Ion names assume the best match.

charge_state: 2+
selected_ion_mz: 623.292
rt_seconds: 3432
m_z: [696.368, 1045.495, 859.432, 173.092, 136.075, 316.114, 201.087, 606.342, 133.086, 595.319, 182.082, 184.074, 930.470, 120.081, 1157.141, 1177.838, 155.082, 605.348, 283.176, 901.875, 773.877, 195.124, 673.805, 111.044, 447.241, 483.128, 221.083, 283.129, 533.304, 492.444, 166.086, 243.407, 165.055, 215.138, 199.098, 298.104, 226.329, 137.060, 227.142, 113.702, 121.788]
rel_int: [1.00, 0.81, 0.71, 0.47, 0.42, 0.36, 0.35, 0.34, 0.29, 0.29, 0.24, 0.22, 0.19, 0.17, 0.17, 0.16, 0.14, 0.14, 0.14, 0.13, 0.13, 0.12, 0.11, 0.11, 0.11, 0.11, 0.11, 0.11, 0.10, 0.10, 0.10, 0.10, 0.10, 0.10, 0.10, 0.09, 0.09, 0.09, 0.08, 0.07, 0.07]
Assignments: 182.08 y(1)+ +Y; 595.32 y(5)+; 696.37 y(6)+ +T; 859.43 y(7)+ +Y; 930.47 y(8)+ +A; 1045.50 y(9)+ +D; 201.09 b(2)+ +AE; 316.11 b(3)+ +D; 298.10 b(3)-H2O+; 173.09 a(2)+; 136.08 imm Y
Candidates, best first:
  AEDAYTSRLGY [confident, 99%]
Theoretical neutral mass: 1244.5673 Da
Share of listed intensity explained: 56%
Bond coverage: 6 of 10
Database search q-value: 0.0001
Protein match: Clustered mitochondria protein homolog (CLUH, O75153)
Location: 336-346
Organism: Homo sapiens

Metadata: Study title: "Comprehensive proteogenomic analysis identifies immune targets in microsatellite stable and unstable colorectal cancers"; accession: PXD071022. The specimen is from Homo sapiens. Recorded for this sample: material: primary tumor tissue (sigmoid colon); clinical group: colon adenocarcinoma; extract: HLA class I peptides (W6/32 immunoprecipitation). Undigested sample; no protease applied. What were the spectra measured on? Orbitrap Ascend.